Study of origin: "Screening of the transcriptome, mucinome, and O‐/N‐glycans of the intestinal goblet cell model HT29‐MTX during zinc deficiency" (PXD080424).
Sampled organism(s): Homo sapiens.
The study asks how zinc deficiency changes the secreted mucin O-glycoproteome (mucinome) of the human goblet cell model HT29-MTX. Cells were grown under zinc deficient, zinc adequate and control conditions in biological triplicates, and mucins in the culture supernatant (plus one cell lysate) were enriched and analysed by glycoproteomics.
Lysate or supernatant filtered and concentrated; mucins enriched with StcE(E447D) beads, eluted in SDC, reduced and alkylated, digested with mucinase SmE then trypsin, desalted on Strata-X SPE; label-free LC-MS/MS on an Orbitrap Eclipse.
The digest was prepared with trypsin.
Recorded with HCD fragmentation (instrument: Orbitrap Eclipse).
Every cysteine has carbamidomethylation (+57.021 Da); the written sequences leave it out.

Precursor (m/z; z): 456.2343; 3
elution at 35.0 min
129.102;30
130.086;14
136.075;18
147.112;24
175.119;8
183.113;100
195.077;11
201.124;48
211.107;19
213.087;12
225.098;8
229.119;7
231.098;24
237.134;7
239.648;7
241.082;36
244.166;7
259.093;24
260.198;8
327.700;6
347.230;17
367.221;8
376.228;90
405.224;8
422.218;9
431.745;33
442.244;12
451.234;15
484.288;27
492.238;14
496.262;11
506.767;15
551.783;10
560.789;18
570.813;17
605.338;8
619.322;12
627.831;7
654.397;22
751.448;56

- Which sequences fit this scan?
  1) EVEEEPGIHSLK (prob. 0.99)

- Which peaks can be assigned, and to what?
  y1 at 147.112, y2 at 260.198, y3 at 347.230, y4 at 484.288, y6 at 654.397, y6^2 at 327.700, y7 at 751.448, y7^2 at 376.228, y11^2 at 619.322, b2 at 229.119, y1-H2O at 129.102, y1-NH3 at 130.086, y7-H2O^2 at 367.221, y8-H2O^2 at 431.745, y9-H2O^2 at 496.262, y10-H2O^2 at 560.789, b2-H2O at 211.107, a2 at 201.124, int. HS at 225.098, int. EE-CO at 231.098, int. EE-H2O at 241.082, int. EE at 259.093, int. PGIH at 405.224, int. PGIHSL at 605.338

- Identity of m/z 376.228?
  The annotation at m/z 376.228 is y7^2, which stands for the last 7 residues (PGIHSLK), charge 2+.

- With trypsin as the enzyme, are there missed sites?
  There are none.

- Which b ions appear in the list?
  b2.